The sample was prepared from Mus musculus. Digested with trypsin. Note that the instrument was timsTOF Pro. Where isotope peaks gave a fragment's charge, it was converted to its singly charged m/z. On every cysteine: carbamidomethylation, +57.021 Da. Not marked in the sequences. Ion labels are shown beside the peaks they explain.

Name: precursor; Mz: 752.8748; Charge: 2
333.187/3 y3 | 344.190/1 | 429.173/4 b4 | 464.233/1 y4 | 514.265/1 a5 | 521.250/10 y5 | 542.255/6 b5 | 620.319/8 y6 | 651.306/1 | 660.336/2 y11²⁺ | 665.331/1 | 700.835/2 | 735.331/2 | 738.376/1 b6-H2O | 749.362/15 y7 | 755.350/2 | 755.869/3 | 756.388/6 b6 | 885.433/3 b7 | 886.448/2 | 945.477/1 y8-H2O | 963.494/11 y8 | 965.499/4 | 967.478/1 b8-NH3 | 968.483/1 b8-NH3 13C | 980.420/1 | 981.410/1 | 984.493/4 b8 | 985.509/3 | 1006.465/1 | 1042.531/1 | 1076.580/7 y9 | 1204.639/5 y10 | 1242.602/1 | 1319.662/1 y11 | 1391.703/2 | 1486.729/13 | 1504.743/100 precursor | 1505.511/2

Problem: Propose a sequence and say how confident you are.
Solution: NADQLK(hib)EVGMASR
Confidence in the match: 90%